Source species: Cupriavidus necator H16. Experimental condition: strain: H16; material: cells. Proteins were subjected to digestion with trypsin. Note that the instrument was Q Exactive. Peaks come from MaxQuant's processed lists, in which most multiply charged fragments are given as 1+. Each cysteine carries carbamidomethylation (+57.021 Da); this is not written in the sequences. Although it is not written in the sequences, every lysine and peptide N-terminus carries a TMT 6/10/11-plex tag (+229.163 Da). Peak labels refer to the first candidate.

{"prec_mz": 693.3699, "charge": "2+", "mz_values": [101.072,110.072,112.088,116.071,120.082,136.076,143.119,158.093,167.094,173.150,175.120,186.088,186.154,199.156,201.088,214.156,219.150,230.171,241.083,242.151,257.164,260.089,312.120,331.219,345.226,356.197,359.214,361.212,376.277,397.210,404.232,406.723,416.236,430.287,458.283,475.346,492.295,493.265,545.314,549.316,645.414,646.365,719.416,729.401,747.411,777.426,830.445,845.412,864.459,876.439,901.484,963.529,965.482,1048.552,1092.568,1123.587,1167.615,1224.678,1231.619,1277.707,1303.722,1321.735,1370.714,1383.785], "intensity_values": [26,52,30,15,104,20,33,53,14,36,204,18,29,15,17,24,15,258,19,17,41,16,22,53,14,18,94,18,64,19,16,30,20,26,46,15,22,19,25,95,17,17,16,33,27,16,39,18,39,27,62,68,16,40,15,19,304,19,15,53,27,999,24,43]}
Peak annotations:
  112.088 immonium R-NH3
  120.082 immonium F
  158.093 y1-NH3
  175.120 y1
  230.171 whole tag
  257.164 y2-NH3
  331.219 a1
  359.214 b1
  404.232 y3-NH3
  430.287 a2
  458.283 b2
  492.295 y4
  545.314 b3
  646.365 b4
  719.416 a5
  729.401 b5-H2O
  747.411 b5
  777.426 y7-CH4SO
  830.445 b6-CH4SO
  864.459 y8-CH4SO
  876.439 b6-H2O
  901.484 b7-CH4SO
  963.529 y9-CH4SO
  965.482 b7
  1048.552 b8-CH4SO
Candidate peptides:
- EVSTTM(ox)AFVR | 0.99
Modified residues: oxidation on M6
Chemical formula: C57[13C]4H101N14[15N]O19S
Theoretical neutral mass: 1384.7223 Da
Precursor mass error: +2.1 ppm
Intensity explained: 38%
Cleavages seen: 8 of 9
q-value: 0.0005
Order not shown by the fragments: F8-V9